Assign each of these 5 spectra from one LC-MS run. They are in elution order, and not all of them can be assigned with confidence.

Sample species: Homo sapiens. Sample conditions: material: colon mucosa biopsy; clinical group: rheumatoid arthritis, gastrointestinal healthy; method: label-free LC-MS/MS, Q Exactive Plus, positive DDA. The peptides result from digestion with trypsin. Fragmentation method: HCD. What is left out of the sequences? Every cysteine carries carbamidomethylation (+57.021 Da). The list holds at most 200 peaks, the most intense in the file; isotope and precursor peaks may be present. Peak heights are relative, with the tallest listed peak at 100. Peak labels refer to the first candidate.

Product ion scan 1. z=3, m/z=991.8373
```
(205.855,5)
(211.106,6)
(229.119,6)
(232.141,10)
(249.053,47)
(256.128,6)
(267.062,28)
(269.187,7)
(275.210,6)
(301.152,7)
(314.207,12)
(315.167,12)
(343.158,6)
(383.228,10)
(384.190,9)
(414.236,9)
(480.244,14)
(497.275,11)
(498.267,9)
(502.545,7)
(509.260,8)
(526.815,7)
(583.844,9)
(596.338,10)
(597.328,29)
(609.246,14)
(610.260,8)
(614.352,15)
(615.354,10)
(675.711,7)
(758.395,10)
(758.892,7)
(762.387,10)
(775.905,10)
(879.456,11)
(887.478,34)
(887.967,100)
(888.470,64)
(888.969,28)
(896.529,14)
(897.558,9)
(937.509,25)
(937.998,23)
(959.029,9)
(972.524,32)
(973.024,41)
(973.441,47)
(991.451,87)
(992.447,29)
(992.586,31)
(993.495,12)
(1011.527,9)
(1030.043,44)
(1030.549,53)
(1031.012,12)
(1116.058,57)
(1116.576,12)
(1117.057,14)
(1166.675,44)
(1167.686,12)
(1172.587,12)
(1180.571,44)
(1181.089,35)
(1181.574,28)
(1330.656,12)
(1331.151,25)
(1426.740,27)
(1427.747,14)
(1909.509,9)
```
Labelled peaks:
y2 232.141
y8 896.529
y9^2+ 526.815
y10 1166.675
y10^2+ 583.844
y15^2+ 887.967
y16^2+ 937.509
y18^2+ 1030.043
y20^2+ 1116.058
y21^2+ 1180.571
y24^2+ 1330.656
b3 314.207
b6 614.352
y15-NH3^2+ 879.456
b4-H2O 383.228
b5-H2O 497.275
b6-H2O 596.338
b6-NH3 597.328
VE-H2O internal 211.106
VE internal 229.119
SNV internal 301.152
LSN internal 315.167
LSNV internal 414.236
PMQHN[+0.9840] internal 609.246
b6 isotope 615.354
y15^2+ isotope 888.470
y15^2+ 2nd isotope 888.969
y18^2+ isotope 1030.549
y10 isotope 1167.686
y24^2+ isotope 1331.151
Proposed sequence: SLLSNVEGDNAVPMQHN[+0.9840]NRPTQPLKGR [more likely than not, 75%]; or SLLSNVEGDN[+0.9840]AVPMQHNNRPTQPLKGR [less likely, 5%]; or SLLSNVEGDNAVPMQHNN[+0.9840]RPTQPLKGR [less likely, 5%]
The peaks do not settle the modification site.
Precursor neutral mass: 2972.490 Da

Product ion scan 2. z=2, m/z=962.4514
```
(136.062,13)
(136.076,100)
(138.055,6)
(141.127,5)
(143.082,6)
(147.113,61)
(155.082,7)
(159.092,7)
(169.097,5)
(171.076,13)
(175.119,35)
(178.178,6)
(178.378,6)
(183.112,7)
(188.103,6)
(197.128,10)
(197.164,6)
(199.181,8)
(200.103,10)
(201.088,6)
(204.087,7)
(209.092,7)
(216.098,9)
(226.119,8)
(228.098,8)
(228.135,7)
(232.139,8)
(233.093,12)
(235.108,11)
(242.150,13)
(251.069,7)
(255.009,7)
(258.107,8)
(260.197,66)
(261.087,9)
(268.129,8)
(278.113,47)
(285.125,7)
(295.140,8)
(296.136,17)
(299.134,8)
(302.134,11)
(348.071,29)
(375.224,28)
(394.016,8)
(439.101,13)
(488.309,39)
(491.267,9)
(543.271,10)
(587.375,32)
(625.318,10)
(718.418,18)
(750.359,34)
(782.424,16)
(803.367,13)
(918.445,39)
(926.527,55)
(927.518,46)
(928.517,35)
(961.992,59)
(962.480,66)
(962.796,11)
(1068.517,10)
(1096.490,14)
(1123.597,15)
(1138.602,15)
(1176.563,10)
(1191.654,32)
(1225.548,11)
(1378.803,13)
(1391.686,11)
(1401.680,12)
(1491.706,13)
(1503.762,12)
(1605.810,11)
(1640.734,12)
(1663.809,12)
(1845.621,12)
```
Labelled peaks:
y1 147.113
y2 260.197
y3 375.224
y4 488.309
y5 587.375
y6 718.418
y11 1401.680
b2 278.113
b2-NH3 261.087
imm Y 136.076
Proposed sequence: YNSGTYN[+0.9840]NQYMVLDLK [more likely than not, 65%]; or YNSGTYNNQYMVLDLK with an M+1 precursor [less likely, 20%]
The extra dalton could be deamidation or an isotope peak.
Precursor neutral mass: 1922.888 Da

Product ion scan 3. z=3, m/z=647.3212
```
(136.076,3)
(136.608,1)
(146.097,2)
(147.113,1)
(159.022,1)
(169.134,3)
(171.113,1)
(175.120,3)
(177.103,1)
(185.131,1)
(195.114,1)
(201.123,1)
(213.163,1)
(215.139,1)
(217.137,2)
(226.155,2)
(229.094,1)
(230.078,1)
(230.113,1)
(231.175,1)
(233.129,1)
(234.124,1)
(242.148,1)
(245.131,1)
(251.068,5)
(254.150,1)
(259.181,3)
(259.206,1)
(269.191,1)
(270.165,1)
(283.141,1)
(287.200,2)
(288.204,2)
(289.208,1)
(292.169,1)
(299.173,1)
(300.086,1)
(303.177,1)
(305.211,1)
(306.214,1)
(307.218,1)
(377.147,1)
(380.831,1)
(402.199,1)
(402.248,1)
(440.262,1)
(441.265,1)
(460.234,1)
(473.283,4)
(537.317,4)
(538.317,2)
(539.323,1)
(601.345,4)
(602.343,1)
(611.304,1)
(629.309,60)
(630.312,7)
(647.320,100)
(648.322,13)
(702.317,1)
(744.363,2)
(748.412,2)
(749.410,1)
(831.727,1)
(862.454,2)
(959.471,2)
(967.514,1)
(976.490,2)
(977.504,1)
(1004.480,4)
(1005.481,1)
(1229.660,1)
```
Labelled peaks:
y1 175.120
y2 303.177
y3 402.248
y4 473.283
y5 601.345
y6 748.412
y7 862.454
y8 976.490
b2 245.131
y8-NH3 959.471
a2 217.137
y5 isotope 602.343
y6 isotope 749.410
Proposed sequence: LMNDFSAALNNFQAVQR with an M+1 precursor [more likely than not, 80%]; or LMN[+0.9840]DFSAALNNFQAVQR [less likely, 10%]
The extra dalton could be deamidation or an isotope peak.
Precursor neutral mass: 1938.942 Da (M+1 peak)

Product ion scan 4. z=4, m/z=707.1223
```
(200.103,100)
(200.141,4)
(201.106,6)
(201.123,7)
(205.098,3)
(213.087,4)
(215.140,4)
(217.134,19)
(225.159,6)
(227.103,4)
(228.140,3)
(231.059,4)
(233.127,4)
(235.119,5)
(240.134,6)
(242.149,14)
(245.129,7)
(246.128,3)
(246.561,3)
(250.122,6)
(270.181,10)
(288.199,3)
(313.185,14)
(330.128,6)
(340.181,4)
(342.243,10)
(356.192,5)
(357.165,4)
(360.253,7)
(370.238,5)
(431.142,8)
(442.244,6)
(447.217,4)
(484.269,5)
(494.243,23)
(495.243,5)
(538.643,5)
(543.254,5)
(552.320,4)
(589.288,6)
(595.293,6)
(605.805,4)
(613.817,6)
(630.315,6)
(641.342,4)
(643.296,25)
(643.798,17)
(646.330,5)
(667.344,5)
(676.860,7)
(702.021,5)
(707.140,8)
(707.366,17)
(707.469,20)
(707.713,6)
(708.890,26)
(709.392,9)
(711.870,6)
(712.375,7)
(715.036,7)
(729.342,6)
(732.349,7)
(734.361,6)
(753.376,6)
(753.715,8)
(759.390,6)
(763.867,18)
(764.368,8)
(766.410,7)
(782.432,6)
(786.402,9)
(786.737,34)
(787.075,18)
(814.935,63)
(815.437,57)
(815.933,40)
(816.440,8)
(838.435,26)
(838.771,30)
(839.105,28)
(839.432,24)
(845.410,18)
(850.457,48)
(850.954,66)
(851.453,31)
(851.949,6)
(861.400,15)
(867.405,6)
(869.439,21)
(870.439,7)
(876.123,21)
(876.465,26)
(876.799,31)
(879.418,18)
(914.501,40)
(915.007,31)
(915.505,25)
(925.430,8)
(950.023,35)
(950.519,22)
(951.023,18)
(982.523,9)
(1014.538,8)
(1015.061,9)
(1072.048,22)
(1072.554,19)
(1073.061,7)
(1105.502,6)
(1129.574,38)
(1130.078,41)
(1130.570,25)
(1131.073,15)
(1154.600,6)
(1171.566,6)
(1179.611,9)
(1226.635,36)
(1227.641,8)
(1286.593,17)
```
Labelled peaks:
y12^2+ 708.890
y13^2+ 766.410
y14^2+ 814.935
y15^2+ 850.457
y16^2+ 914.501
y17^2+ 950.023
y18^2+ 1014.538
y19^2+ 1072.048
y19^3+ 715.036
y20^2+ 1129.574
y20^3+ 753.376
y21^3+ 786.402
y23^3+ 838.435
y24^3+ 876.123
b2 200.103
b3 313.185
b12-H2O 1179.611
AK internal 200.141
PD internal 213.087
DD internal 231.059
QI internal 242.149
IGV internal 270.181
VDD internal 330.128
DDEA internal 431.142
b2 isotope 201.106
y12^2+ isotope 709.392
y20^3+ isotope 753.715
y14^2+ isotope 815.437
y14^2+ 2nd isotope 815.933
y14^2+ 3rd isotope 816.440
y23^3+ isotope 838.771
y23^3+ 2nd isotope 839.105
y23^3+ 3rd isotope 839.432
y15^2+ isotope 850.954
y15^2+ 2nd isotope 851.453
y15^2+ 3rd isotope 851.949
y24^3+ isotope 876.465
y24^3+ 2nd isotope 876.799
y16^2+ isotope 915.007
y16^2+ 2nd isotope 915.505
y17^2+ isotope 950.519
y17^2+ 2nd isotope 951.023
y19^2+ isotope 1072.554
y19^2+ 2nd isotope 1073.061
y20^2+ isotope 1130.078
y20^2+ 2nd isotope 1130.570
y20^2+ 3rd isotope 1131.073
Proposed sequence: AQIGVVDDEAKAPDLMQIMEAVLGRR [highly likely, 90%]
Precursor neutral mass: 2824.460 Da

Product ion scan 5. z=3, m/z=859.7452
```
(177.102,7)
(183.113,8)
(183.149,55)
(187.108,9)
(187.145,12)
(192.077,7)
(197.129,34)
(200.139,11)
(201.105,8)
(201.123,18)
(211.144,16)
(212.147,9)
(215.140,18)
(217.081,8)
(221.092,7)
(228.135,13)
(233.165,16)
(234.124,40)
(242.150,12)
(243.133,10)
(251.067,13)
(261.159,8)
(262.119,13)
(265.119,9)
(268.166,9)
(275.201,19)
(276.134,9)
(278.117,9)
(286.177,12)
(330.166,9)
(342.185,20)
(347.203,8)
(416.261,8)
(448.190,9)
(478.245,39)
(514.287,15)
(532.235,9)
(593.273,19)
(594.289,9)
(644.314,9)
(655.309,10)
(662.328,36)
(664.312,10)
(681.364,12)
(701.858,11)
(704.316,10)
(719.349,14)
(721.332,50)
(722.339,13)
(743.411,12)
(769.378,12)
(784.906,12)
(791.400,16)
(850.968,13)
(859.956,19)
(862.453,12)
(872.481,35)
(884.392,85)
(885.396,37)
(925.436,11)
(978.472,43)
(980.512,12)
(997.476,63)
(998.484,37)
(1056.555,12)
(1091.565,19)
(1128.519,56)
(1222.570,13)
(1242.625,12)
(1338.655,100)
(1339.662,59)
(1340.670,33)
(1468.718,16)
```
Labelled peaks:
y3 347.203
y4 478.245
y5 593.273
y6 721.332
y7 884.392
y8 997.476
y9 1128.519
y11 1338.655
b2 262.119
a2 234.124
PI-CO internal 183.149
TL-CO internal 187.145
TL-H2O internal 197.129
NI-CO internal 200.139
PI internal 211.144
TL internal 215.140
DT internal 217.081
GY internal 221.092
NI internal 228.135
IE internal 243.133
YN internal 278.117
DTL internal 330.166
PIM internal 342.185
y6 isotope 722.339
y7 isotope 885.396
y8 isotope 998.484
y11 isotope 1339.662
y11 2nd isotope 1340.670
Proposed sequence: NFADTLGYNIEPIMLYQDMTAR with an M+1 precursor [highly likely, 85%]
Precursor neutral mass: 2576.214 Da (M+1 peak)